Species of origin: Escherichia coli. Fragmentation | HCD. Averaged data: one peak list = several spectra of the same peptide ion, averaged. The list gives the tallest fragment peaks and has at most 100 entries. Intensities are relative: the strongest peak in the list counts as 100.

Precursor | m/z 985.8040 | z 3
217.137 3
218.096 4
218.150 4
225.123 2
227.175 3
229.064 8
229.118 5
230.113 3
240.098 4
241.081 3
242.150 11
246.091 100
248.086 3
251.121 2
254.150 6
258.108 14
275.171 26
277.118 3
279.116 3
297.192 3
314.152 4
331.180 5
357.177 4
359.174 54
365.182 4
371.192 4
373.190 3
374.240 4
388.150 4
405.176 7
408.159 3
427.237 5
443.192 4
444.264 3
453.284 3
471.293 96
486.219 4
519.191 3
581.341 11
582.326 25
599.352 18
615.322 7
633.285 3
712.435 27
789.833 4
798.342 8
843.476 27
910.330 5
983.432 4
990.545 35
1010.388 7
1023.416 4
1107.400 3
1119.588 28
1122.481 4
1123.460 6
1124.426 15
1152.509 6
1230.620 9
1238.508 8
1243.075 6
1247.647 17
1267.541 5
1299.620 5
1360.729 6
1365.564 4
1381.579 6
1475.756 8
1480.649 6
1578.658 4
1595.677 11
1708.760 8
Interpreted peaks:
y2 +AK 218.150
y3 +G 275.171
y4 +V 374.240
y5 +P 471.293
y6 +Q 599.352
y7 +I 712.435
y8 +M 843.476
y9 +F 990.545
y10 +E 1119.588
y11 +Q 1247.647
y12 +I 1360.729
y13 +D 1475.756
b2 +MN 246.091
b3 +I 359.174
b11 1152.509
b12 +N[Deamidated] 1267.541
b13 +N 1381.579
b14 +V 1480.649
b15 +D 1595.677
b15²⁺ 798.342
b16 +I 1708.760
b18²⁺ +QE 983.432
b20²⁺ +FM 1122.481
y6-NH3 582.326
y11-NH3 1230.620
y11-H2O²⁺ 615.322
b2-NH3 229.064
b15-NH3 1578.658
b15-NH3²⁺ 789.833
a2 218.096
a3 331.180
internal II 227.175
internal DI 229.118
internal QE-CO 230.113
internal QE-H2O 240.098
internal IQ 242.150
internal FM-CO 251.121
internal PVG 254.150
internal QE 258.108
internal EF 277.118
internal FM 279.116
internal DIQ 357.177
internal IQE 371.192
internal MIQ 373.190
internal QEF 405.176
internal EFM 408.159
internal DIQE 486.219
Call: MNIINGGEHADN[Deamidated]NVDIQEFMIQPVGAK [0.65]; MNIIN[Deamidated]GGEHADNNVDIQEFMIQPVGAK [0.25]; MNIINGGEHADNN[Deamidated]VDIQEFMIQPVGAK [0.05]
Source protein: Enolase (eno, P0A6P9) | Protein positions: 151-177